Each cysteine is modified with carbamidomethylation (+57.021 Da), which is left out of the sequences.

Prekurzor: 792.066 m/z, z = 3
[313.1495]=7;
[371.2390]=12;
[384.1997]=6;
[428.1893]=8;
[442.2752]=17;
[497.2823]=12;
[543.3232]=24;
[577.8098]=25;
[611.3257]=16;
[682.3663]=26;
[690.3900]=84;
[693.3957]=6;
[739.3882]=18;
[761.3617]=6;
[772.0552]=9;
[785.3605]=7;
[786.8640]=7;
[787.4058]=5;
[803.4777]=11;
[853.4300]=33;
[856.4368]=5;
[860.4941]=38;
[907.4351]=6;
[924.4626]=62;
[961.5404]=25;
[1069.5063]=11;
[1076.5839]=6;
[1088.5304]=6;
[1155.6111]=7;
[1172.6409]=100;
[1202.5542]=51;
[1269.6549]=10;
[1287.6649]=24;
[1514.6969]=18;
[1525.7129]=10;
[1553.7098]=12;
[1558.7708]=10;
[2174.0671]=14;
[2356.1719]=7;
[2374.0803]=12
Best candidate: HVFLNAGNAYDPNTGIFTAPVR
Reliability: 99%
Modified residues: none; Formula: C108H160N30O31; Theoretical neutral mass: 2373.1866 Da; Intensity explained: 85%; Bond coverage: 16 of 21; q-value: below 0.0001; Residues whose order the peaks leave open: H1-F3, P12-N13, P20-R22
What each peak is:
| m/z | ion |
|---|---|
| 371.2390 | y3+ |
| 442.2752 | y4+ |
| 543.3232 | y5+ |
| 690.3900 | y6+ |
| 803.4777 | y7+ |
| 860.4941 | y8+ |
| 961.5404 | y9+ |
| 1172.6409 | y11+ |
| 1287.6649 | y12+ |
| 384.1997 | b3+ |
| 497.2823 | b4+ |
| 611.3257 | b5+ |
| 682.3663 | b6+ |
| 739.3882 | b7+ |
| 853.4300 | b8+ |
| 924.4626 | b9+ |
| 1202.5542 | b11+ |
| 1514.6969 | b14+ |
| 1155.6111 | y11-NH3+ |
| 577.8098 | y11-H2O++ |
| 1269.6549 | y12-H2O+ |
| 907.4351 | b9-NH3+ |
| 1069.5063 | b10-H2O+ |
| 1553.7098 | b15-H2O+ |
| 313.1495 | internal PNT |

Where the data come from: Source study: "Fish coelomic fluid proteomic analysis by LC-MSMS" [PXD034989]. Protease: trypsin. Which instrument? timsTOF Pro.